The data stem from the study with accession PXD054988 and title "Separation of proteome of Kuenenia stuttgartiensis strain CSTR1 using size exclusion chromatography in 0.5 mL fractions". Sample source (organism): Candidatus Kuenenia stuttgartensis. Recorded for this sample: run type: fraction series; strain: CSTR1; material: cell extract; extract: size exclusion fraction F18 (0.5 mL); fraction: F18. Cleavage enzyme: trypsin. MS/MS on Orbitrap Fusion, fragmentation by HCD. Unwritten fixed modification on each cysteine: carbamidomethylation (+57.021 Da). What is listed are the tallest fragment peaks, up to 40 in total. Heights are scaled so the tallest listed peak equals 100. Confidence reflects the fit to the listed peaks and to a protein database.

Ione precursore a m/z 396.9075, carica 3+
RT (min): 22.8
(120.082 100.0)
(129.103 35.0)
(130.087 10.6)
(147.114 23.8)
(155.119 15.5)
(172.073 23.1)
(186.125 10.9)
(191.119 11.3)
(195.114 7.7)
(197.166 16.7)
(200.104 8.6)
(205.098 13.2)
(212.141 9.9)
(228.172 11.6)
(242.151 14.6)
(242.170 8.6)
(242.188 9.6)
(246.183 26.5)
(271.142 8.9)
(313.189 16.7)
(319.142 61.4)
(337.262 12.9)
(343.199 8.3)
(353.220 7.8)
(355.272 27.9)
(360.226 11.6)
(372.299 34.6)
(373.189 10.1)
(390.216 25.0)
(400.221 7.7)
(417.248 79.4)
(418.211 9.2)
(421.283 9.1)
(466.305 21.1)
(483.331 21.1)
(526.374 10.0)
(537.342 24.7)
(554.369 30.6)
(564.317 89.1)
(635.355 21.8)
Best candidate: KLLQAAFGNVK - firm
Modified residues: none | Monoisotopic mass: 1187.7026 Da | Precursor error: -1.7 ppm | Cleavages seen: 9 of 10 | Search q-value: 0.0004
Annotation:
* 120.082 = Imm-F
* 129.103 = y1-H2O
* 130.087 = y1-NH3
* 147.114 = y1
* 172.073 = int GN
* 200.104 = int QA
* 205.098 = int FG
* 228.172 = y2-H2O
* 242.151 = int LQ
* 242.170 = b4^2
* 242.188 = b2
* 246.183 = y2
* 271.142 = int QAA
* 313.189 = int LQA
* 319.142 = int FGN
* 337.262 = b3-H2O
* 343.199 = y3-NH3
* 355.272 = b3
* 360.226 = y3
* 400.221 = y4-NH3
* 417.248 = y4
* 418.211 = int QAAF
* 466.305 = b4-NH3
* 483.331 = b4
* 526.374 = a5
* 537.342 = b5-NH3
* 554.369 = b5
* 564.317 = y5
* 635.355 = y6